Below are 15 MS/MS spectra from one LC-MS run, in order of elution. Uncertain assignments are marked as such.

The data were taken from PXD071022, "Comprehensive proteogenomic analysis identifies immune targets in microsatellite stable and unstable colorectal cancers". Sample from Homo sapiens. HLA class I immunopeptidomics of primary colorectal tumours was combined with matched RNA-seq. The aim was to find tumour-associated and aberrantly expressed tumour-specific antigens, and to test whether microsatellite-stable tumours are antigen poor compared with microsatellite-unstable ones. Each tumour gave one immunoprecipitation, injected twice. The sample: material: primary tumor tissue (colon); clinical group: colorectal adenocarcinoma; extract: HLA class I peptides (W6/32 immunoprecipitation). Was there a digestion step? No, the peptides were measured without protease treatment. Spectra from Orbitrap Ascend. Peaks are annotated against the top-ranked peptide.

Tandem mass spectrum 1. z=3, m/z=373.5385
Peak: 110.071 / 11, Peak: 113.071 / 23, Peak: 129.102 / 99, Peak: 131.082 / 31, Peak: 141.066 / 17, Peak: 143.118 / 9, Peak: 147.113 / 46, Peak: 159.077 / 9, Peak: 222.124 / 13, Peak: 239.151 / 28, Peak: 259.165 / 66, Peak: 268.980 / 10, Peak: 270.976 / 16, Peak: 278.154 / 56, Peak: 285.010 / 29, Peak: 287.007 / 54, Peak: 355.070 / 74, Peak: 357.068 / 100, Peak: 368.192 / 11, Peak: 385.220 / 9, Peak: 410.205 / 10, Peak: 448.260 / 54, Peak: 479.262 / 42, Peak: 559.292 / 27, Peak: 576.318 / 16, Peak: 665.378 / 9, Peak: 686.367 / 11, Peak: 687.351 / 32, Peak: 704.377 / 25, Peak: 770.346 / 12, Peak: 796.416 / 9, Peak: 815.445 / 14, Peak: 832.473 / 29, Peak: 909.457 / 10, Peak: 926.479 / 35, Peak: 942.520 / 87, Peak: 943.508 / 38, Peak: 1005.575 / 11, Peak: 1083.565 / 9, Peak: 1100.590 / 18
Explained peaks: 147.113 = y1; 278.154 = y2; 448.260 = y4; 576.318 = y5; 704.377 = y6; 832.473 = y7; 159.077 = b2; 129.102 = y1-H2O; 559.292 = y5-NH3; 687.351 = y6-NH3; 815.445 = y7-NH3; 943.508 = y8-NH3; 141.066 = b2-H2O; 131.082 = a2; 385.220 = internal QKQ
What it could be: {"GTQKQQGLMK": "99%"}
Modifications: none
Precursor error: +2.0 ppm
Taxon: Homo sapiens

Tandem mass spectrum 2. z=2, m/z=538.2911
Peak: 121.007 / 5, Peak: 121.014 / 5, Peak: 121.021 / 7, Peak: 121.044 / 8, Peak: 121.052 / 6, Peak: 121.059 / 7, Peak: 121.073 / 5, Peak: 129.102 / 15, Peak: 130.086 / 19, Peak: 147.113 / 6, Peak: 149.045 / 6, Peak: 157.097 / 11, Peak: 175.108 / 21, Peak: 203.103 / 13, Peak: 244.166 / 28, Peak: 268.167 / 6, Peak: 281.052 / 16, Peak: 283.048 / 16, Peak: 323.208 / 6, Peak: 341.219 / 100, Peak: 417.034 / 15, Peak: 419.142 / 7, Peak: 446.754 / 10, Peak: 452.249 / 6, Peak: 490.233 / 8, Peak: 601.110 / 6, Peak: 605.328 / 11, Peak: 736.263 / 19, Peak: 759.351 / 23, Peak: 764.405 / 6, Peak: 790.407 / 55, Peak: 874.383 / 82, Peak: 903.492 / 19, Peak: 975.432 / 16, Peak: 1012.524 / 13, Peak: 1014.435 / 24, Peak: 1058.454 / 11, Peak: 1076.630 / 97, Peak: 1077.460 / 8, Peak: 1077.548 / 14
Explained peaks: 147.113 = y1; 605.328 = y6; 790.407 = y8; 903.492 = y9; 452.249 = y9^2+; 129.102 = y1-H2O; 130.086 = y1-NH3; 268.167 = b3-H2O
What it could be: {"ATLGQSQTAAK": "90%"}
Modifications: none
Precursor error: +0.7 ppm
Taxon: Homo sapiens

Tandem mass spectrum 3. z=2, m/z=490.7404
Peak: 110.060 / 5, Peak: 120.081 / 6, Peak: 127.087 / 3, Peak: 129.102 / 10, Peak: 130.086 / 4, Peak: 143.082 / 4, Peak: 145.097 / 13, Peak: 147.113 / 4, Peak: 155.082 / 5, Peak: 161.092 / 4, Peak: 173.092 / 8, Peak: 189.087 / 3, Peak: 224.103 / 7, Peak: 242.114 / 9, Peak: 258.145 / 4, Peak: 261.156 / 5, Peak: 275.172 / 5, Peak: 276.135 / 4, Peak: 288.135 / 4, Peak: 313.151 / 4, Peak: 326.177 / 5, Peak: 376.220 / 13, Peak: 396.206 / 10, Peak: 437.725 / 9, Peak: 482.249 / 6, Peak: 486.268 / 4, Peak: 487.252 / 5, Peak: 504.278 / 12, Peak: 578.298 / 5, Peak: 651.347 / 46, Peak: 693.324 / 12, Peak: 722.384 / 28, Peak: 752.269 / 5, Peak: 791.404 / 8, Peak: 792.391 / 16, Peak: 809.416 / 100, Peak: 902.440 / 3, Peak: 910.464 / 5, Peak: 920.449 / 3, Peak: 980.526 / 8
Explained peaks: 147.113 = y1; 275.172 = y2; 578.298 = y5; 693.324 = y6; 792.391 = y7; 189.087 = b2; 129.102 = y1-H2O; 130.086 = y1-NH3; 258.145 = y2-NH3; 161.092 = a2
What it could be: {"STVDTMAQK": "90%"}
Modifications: none
Precursor error: +1.8 ppm
Taxon: Homo sapiens
Probably mixed in: ATSAFQTQK [z=2] - 173.092 = b2; 376.220 = y3; 504.278 = y4; 651.347 = y5; 722.384 = y6; 809.416 = y7; 910.464 = y8

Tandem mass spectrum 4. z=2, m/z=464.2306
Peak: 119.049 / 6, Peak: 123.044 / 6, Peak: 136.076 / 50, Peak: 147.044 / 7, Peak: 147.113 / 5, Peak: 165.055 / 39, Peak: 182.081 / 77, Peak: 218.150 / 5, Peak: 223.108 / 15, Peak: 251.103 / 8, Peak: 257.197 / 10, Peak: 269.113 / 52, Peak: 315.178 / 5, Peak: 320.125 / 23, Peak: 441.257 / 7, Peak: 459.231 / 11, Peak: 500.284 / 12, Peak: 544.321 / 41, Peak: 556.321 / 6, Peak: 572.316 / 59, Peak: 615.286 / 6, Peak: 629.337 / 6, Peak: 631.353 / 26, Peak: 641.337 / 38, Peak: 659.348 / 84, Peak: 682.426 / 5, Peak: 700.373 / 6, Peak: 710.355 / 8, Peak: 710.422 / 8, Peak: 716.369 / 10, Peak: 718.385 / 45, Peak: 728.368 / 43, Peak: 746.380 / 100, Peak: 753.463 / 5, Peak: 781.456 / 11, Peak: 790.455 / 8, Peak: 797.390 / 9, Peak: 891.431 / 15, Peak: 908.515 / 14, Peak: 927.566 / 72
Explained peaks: 182.081 = y1; 269.113 = y2; 315.178 = b3; 459.231 = b5; 572.316 = b6; 659.348 = b7; 746.380 = b8; 251.103 = y2-H2O; 641.337 = b7-H2O; 728.368 = b8-H2O; 544.321 = a6; 631.353 = a7; 718.385 = a8; 136.076 = imm. Y
What it could be: {"ASRGSLSSY": "99%"}
Modifications: none
Precursor error: +1.0 ppm

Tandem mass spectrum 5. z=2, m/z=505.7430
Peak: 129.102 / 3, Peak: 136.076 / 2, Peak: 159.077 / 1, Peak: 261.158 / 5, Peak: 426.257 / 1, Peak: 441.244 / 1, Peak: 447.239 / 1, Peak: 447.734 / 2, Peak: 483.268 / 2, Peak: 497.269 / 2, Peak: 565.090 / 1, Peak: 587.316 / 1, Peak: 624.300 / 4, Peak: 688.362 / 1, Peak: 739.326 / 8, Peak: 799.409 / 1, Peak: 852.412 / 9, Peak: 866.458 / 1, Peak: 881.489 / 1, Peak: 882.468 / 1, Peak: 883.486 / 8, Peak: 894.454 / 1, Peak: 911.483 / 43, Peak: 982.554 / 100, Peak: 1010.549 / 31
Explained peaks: 624.300 = y5; 739.326 = y6; 852.412 = y7; 159.077 = b2; 129.102 = y1-H2O; 136.076 = imm. Y
What it could be: {"SALDYNEAK": "90%"}
Modifications: none
Precursor error: -0.2 ppm

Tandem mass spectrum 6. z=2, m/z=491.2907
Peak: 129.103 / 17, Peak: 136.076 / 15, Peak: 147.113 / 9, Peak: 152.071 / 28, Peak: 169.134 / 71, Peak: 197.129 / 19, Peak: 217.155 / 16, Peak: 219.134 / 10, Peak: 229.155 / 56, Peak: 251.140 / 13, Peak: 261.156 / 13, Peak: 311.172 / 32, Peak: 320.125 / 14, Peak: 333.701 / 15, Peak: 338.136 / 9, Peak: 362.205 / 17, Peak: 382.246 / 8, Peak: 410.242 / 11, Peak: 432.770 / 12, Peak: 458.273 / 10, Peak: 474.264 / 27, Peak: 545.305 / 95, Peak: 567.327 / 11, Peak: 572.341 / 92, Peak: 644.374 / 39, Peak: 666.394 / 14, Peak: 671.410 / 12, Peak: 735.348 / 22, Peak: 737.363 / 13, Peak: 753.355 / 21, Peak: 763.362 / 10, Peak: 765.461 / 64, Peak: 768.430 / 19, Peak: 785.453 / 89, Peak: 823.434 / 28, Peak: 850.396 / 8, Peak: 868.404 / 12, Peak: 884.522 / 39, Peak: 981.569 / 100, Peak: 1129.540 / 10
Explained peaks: 147.113 = y1; 362.205 = y3; 572.341 = y5; 671.410 = y6; 785.453 = y7; 884.522 = y8; 197.129 = b2; 311.172 = b3; 410.242 = b4; 129.103 = y1-H2O; 768.430 = y7-NH3; 169.134 = a2; 382.246 = a4; 981.569 = prec
What it could be: {"PVNVPISQK": "99%"}
Modifications: none
Precursor error: +1.4 ppm
Taxon: Homo sapiens

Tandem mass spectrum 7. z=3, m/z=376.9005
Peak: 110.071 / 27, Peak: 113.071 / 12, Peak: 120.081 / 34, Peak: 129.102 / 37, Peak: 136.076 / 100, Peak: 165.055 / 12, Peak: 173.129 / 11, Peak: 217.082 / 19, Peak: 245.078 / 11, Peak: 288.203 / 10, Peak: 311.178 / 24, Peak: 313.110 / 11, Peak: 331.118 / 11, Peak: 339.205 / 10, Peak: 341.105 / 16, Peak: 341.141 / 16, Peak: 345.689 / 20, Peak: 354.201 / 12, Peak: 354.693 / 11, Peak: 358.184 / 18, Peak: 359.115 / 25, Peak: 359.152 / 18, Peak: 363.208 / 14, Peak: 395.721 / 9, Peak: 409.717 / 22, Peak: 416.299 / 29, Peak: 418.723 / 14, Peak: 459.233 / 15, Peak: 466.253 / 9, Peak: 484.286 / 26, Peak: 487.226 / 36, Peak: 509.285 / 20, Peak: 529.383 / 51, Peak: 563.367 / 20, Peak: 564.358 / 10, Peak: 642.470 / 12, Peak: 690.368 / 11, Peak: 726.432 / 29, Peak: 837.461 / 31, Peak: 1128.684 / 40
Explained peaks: 416.299 = y3; 529.383 = y4; 642.470 = y5; 358.184 = b3; 487.226 = b4; 459.233 = a4; 1128.684 = prec
What it could be: {"RSNELLRKL": "99%"}
Modifications: none
Precursor error: +1.9 ppm
Taxon: Homo sapiens

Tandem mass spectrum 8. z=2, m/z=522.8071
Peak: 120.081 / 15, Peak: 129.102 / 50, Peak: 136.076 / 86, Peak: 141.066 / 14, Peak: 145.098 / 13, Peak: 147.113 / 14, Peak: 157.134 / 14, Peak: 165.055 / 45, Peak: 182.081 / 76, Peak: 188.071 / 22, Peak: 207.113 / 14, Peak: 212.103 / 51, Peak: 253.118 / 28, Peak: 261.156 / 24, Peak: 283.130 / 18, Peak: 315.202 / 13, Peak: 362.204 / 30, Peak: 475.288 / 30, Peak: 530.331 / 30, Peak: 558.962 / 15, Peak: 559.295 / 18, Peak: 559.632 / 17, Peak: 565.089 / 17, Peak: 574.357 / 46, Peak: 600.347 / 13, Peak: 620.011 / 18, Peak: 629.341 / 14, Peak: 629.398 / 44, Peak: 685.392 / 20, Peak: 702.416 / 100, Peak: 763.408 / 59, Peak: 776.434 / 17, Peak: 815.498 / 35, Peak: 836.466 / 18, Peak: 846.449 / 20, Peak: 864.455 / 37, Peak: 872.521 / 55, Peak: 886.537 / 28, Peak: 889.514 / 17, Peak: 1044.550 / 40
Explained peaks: 147.113 = y1; 261.156 = y2; 362.204 = y3; 475.288 = y4; 574.357 = y5; 702.416 = y6; 815.498 = y7; 886.537 = y8; 129.102 = y1-H2O; 685.392 = y6-NH3; 141.066 = b2-H2O; 212.103 = b3-H2O
What it could be: {"GTAIQVITNK": "99%"}
Modifications: none
Precursor error: +2.0 ppm
Taxon: Homo sapiens

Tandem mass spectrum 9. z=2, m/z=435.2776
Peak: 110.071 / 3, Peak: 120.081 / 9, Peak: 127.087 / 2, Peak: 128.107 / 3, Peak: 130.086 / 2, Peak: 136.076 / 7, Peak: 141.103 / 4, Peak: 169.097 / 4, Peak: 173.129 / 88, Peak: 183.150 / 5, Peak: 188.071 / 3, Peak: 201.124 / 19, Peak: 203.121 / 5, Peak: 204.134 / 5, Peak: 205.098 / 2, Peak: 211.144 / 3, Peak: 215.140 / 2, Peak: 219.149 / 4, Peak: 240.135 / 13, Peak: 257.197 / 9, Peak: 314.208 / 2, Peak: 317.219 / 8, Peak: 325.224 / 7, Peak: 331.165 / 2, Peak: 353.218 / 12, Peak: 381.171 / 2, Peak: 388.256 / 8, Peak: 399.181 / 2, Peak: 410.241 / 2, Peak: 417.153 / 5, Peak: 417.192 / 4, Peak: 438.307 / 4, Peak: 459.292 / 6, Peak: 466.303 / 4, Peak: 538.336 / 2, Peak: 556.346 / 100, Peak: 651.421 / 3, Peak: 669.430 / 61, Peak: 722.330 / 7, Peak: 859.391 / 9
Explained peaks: 204.134 = y2; 317.219 = y3; 388.256 = y4; 459.292 = y5; 556.346 = y6; 669.430 = y7; 201.124 = b2; 314.208 = b3; 130.086 = y1-NH3; 173.129 = a2; 141.103 = internal PA-CO; 169.097 = internal PA; 183.150 = internal LP-CO; 211.144 = internal LP; 240.135 = internal PAA; 353.218 = internal LPAA; 410.241 = internal PAALG
What it could be: {"SILPAALGK": "99%"}
Modifications: none
Precursor error: +2.8 ppm
Taxon: Homo sapiens

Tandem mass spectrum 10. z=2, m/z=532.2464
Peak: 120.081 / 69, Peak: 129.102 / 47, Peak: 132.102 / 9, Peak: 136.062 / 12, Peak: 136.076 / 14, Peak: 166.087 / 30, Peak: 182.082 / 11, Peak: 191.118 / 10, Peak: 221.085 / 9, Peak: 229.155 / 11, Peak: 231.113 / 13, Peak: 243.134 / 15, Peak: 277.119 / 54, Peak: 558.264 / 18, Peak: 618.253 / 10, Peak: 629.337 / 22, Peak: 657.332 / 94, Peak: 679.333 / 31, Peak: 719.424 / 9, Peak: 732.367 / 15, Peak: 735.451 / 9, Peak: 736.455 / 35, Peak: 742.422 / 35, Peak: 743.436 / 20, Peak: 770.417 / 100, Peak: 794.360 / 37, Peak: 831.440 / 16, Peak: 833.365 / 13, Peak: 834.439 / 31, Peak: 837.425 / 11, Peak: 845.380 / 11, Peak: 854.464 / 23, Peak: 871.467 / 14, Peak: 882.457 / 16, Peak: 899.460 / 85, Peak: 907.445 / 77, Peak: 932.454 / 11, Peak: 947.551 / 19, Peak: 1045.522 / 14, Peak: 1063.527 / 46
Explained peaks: 166.087 = y1; 618.253 = y5; 845.380 = y7; 277.119 = y2-H2O; 191.118 = a2; 120.081 = imm. F
What it could be: {"FANLGEHEF": "90%"}
Modifications: none
Precursor error: +1.1 ppm
Taxon: Homo sapiens

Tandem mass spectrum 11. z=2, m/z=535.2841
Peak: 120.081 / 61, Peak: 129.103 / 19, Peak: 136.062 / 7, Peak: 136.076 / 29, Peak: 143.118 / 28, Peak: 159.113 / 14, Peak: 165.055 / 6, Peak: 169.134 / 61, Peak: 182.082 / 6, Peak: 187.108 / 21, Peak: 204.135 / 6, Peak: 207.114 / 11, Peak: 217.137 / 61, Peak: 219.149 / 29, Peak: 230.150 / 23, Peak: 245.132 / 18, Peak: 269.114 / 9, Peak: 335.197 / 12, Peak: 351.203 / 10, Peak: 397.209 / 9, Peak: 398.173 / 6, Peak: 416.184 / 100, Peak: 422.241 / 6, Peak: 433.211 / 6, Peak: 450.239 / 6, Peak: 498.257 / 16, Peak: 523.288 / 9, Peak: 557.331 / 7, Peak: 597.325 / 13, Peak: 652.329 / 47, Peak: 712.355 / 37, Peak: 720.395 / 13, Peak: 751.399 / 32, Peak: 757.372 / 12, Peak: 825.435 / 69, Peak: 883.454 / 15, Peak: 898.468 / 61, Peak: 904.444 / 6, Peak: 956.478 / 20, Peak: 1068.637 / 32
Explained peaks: 182.082 = y1; 269.114 = y2; 397.209 = y3; 498.257 = y4; 597.325 = y5; 712.355 = y6; 825.435 = y7; 956.478 = y8; 245.132 = b2; 217.137 = a2; 136.076 = imm. Y
What it could be: {"LMIDVTKSY": "99%"}
Modifications: none
Precursor error: +1.0 ppm
Taxon: Homo sapiens

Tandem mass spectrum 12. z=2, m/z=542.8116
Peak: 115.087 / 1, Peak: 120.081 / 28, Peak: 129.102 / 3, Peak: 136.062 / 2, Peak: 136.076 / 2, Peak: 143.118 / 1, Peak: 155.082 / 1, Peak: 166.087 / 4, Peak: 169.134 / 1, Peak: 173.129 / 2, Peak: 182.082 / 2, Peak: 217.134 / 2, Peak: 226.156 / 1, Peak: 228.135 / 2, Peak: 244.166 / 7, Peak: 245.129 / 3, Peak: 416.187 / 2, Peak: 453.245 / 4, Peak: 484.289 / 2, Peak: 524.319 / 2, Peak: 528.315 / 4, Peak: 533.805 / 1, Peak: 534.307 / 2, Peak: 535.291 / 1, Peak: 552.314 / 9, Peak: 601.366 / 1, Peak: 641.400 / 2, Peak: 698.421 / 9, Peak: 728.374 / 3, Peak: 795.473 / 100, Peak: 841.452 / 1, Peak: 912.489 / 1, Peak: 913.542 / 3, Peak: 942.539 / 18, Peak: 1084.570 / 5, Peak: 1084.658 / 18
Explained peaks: 244.166 = y2; 528.315 = y5; 641.400 = y6; 698.421 = y7; 795.473 = y8; 942.539 = y9; 841.452 = b9; 129.102 = y1-H2O; 226.156 = y2-H2O; 115.087 = a2; 533.805 = prec-H2O^2+; 155.082 = internal PG; 217.134 = internal FP-CO; 228.135 = internal QV; 245.129 = internal FP; 453.245 = internal PGLGQ; 552.314 = internal PGLGQV; 120.081 = imm. F
What it could be: {"AAFPGLGQVPK": "99%"}
Modifications: none
Precursor error: +0.9 ppm
Taxon: Homo sapiens

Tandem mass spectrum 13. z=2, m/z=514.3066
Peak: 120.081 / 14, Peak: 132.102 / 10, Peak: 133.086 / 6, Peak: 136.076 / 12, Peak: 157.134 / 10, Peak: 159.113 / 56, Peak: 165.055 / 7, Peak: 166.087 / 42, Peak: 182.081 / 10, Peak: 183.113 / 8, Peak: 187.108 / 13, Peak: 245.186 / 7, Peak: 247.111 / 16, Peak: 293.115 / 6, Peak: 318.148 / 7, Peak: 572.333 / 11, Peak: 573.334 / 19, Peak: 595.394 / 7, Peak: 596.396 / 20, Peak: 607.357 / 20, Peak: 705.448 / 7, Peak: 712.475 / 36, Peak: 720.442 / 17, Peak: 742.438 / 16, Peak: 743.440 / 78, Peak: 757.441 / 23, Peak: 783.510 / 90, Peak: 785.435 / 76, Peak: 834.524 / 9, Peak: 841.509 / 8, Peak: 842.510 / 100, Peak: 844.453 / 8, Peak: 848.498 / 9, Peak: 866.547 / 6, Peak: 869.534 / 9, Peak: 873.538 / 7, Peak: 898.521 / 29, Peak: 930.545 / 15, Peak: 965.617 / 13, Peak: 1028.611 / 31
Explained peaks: 572.333 = y4; 742.438 = y6; 841.509 = y7; 187.108 = b2; 159.113 = a2; 120.081 = imm. F
What it could be: {"SVVGLFLRH": "70%"}

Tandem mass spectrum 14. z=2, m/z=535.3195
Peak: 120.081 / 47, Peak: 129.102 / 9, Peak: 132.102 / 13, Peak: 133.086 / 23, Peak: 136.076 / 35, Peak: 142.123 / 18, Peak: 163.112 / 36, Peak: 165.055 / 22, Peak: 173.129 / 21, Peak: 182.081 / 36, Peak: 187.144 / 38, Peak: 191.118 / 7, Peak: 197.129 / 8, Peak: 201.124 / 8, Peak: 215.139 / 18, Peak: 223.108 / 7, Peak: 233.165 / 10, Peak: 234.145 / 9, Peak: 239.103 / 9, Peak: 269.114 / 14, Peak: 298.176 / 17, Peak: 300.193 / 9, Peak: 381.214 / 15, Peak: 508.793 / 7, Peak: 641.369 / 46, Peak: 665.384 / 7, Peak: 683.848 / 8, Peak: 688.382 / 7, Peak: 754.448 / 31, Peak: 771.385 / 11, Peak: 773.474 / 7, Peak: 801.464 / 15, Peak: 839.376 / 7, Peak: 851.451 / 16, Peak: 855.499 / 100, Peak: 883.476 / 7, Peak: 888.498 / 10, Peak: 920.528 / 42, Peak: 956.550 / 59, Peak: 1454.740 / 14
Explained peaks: 234.145 = y2; 381.214 = y3; 641.369 = y5; 754.448 = y6; 855.499 = y7; 956.550 = y8; 215.139 = b2; 129.102 = y1-H2O; 197.129 = b2-H2O; 298.176 = b3-H2O; 187.144 = a2; 120.081 = imm. F
What it could be: {"ITTLFLFSK": "99%"}
Modifications: none
Precursor error: +2.3 ppm
Taxon: Homo sapiens

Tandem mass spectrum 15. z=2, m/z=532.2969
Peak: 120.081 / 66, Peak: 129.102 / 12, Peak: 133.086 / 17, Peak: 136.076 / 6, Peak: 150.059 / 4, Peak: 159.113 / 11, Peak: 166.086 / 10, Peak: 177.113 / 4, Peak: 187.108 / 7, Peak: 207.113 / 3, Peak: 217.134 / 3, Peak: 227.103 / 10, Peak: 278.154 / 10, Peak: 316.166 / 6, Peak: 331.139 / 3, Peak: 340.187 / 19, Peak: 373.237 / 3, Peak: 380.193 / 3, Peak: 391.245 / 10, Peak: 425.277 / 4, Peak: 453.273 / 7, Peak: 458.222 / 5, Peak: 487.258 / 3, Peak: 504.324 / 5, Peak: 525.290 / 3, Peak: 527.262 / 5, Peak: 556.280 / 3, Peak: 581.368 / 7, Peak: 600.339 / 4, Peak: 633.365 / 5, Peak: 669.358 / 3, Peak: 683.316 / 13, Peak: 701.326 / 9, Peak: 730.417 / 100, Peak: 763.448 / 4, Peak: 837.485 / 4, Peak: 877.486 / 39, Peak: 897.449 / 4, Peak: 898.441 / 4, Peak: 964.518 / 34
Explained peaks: 150.059 = y1; 278.154 = y2; 504.324 = y4; 633.365 = y5; 730.417 = y6; 877.486 = y7; 964.518 = y8; 187.108 = b2; 316.166 = b3-H2O; 159.113 = a2; 227.103 = internal PE; 340.187 = internal PEI; 453.273 = internal PEIL; 487.258 = internal FPEI; 581.368 = internal PEILK; 120.081 = imm. F
What it could be: {"VSFPEILKM": "99%"}
Modifications: none
Precursor error: +0.8 ppm
Taxon: Homo sapiens